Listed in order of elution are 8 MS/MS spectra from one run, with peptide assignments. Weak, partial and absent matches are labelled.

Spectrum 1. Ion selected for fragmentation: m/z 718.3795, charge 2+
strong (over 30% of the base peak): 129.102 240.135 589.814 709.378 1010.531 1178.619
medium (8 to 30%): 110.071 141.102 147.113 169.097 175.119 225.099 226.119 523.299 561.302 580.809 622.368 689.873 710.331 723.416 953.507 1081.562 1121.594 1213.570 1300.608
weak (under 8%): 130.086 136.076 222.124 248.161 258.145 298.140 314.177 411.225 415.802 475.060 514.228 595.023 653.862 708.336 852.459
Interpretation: EKPAGTETVYK(+57.02)R
ID confidence: likely
Peaks accounted for: {"589.814": "y10^2", "1178.619": "y10", "240.135": "b2-H2O", "1010.531": "y8", "709.378": "parent-H2O^2", "953.507": "y7", "1081.562": "y9", "580.809": "y10-H2O^2", "169.097": "int. PA", "175.119": "y1", "226.119": "int. PAG", "622.368": "y4", "141.102": "int. PA-CO", "723.416": "y5", "523.299": "y3", "852.459": "y6", "136.076": "imm. Y", "653.862": "y11^2", "258.145": "b2"}

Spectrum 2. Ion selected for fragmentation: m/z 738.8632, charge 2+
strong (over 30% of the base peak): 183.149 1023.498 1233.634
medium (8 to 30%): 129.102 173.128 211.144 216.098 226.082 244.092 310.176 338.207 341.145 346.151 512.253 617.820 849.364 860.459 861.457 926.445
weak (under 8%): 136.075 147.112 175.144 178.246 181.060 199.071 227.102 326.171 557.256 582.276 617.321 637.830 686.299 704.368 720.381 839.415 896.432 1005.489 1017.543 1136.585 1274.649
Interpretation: not identified

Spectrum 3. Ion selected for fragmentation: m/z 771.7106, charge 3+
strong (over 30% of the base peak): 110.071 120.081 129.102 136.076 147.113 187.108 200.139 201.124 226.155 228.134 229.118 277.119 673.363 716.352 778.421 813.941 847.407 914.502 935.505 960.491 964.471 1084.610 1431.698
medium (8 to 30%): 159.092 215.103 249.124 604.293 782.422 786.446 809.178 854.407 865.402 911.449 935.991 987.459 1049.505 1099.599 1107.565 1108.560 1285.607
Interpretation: no reliable match

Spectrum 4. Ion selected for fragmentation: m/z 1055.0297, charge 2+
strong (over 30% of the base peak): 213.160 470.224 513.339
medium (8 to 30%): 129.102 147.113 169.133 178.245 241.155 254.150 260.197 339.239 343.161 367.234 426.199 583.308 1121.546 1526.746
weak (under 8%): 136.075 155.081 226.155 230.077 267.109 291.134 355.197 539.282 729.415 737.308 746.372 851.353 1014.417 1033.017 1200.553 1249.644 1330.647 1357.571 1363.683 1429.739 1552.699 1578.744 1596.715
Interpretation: (+26.02)-TINDIYNKNDYTDPGVIK
ID confidence: very likely
Peaks accounted for: {"513.339": "y5", "470.224": "b4", "213.160": "a2", "254.150": "int. PGV", "260.197": "y2", "241.155": "b2", "367.234": "int. PGVI", "1121.546": "y10", "147.113": "y1", "129.102": "y1-H2O", "583.308": "b5", "343.161": "int. IND", "1526.746": "y13", "355.197": "b3", "1596.715": "b13", "230.077": "int. ND", "155.081": "int. PG", "1363.683": "y12", "136.075": "imm. Y", "1249.644": "y11", "746.372": "b6", "729.415": "y7", "1200.553": "b10-NH3"}

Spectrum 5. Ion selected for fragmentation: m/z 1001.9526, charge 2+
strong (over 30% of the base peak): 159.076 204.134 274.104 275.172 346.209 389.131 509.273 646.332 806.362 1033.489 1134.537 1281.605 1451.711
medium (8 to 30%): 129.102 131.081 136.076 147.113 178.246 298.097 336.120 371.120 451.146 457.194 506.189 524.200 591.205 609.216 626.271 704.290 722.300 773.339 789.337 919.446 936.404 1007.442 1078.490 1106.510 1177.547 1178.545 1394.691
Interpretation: SADDYGLFTNLC(+57.02)HYAAGK
ID confidence: near certain
Peaks accounted for: {"1281.605": "y11", "1134.537": "y10", "1451.711": "y13", "389.131": "b4", "159.076": "b2", "646.332": "y6", "204.134": "y2", "806.362": "y7", "1033.489": "y9", "346.209": "y4", "275.172": "y3", "509.273": "y5", "274.104": "b3", "136.076": "imm. Y", "591.205": "b6-H2O", "131.081": "a2", "789.337": "y7-NH3", "609.216": "b6", "919.446": "y8", "336.120": "int. DYG", "371.120": "b4-H2O", "451.146": "int. DDYG", "1394.691": "y12", "129.102": "y1-H2O", "704.290": "b7-H2O", "722.300": "b7", "147.113": "y1", "298.097": "int. C(+57.02)H"}

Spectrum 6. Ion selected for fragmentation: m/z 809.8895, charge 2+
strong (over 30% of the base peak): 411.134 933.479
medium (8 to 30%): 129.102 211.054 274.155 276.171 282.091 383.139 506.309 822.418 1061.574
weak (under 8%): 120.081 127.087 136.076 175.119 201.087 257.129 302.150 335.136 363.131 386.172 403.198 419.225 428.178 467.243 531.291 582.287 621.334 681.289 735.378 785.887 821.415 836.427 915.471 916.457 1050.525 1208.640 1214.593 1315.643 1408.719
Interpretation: unknown

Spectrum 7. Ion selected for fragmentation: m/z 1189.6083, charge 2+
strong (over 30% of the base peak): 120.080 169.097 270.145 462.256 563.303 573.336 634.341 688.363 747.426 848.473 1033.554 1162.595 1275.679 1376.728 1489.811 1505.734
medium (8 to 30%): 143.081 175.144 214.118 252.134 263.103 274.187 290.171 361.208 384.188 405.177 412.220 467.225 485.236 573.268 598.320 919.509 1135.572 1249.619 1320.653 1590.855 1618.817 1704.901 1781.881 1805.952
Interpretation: no peptide assigned

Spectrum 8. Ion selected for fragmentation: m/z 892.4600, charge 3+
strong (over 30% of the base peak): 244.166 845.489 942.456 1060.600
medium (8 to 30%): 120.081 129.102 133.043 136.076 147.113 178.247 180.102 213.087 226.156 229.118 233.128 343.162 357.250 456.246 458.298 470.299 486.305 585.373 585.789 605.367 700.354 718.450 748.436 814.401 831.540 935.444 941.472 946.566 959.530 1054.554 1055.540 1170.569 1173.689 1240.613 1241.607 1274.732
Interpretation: KLDLDN(+0.98)NQLDAC(+57.02)TINDILFTIPK
ID confidence: very likely
Next best: KLDLDNN(+0.98)QLDAC(+57.02)TINDILFTIPK, long shot
Peaks accounted for, assuming the first: {"244.166": "y2", "1060.600": "y9", "942.456": "b8", "605.367": "y5", "129.102": "y1-H2O", "343.162": "int. IND", "1055.540": "b9", "1170.569": "b10", "1241.607": "b11", "357.250": "y3", "718.450": "y6", "458.298": "y4", "456.246": "int. INDI", "1173.689": "y10", "120.081": "imm. F", "133.043": "imm. C(cam)", "831.540": "y7", "147.113": "y1", "814.401": "b7", "226.156": "y2-H2O", "1274.732": "y11", "585.789": "b10^2", "946.566": "y8", "470.299": "b4", "229.118": "int. LD", "700.354": "b6"}

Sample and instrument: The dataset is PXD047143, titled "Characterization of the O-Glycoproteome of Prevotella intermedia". Material from Prevotella intermedia ATCC 25611 = DSM 20706 was analysed. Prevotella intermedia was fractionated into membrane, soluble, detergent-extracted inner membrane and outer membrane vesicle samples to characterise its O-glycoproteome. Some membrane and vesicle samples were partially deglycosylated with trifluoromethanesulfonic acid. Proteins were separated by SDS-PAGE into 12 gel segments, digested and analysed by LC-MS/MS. Sample conditions: strain: ATCC 25611. Protein digestion was performed with trypsin. Instrument of acquisition: Orbitrap Fusion Lumos.